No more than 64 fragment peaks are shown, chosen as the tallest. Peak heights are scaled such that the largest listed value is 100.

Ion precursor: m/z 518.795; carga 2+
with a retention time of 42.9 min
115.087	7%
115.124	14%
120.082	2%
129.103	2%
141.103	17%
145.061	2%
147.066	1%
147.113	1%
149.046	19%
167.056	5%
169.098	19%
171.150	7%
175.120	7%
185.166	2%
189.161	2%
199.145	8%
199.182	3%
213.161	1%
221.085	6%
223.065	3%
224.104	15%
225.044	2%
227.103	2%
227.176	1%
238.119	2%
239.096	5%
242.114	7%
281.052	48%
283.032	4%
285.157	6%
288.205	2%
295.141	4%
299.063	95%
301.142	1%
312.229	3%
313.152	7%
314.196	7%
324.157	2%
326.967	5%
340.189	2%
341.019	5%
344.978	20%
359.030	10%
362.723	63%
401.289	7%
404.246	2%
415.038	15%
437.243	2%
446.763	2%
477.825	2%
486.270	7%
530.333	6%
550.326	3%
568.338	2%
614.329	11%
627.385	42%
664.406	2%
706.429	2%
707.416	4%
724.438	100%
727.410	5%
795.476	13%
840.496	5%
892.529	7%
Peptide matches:
- GSPAPPELIR (almost certain, 99%)
Formula: C46H77N13O14
Calculated monoisotopic mass: 1035.5713 Da
Share of listed intensity explained: 51%
Cleavages seen: 8 of 9
Source protein: Medium-chain acyl-CoA ligase ACSF2, mitochondrial (ACSF2, Q96CM8)
Position in protein: 384-393
Observed mass: 1035.575 Da
Residues the ladder does not order: G1-S2
What each peak is: y1 at 175.12; y2 at 288.21; y3 at 401.29; y4 at 530.33; y5 at 627.39; y5++ at 314.20; y6 at 724.44; y6++ at 362.72; y7 at 795.48; y8 at 892.53; y8++ at 446.76; b2 at 145.06; b3 at 242.11; b4 at 313.15; y6-H2O at 706.43; y6-NH3 at 707.42; b3-H2O at 224.10; b4-H2O at 295.14; a4 at 285.16; internal PA-CO at 141.10; internal PA at 169.10; internal LI-CO at 199.18; internal PE at 227.10; internal LI at 227.18; internal PPE at 324.16; internal PEL at 340.19; internal PPEL at 437.24; internal PPELI at 550.33

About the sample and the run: In terms of species, the sample is from Homo sapiens. Frag. method: HCD.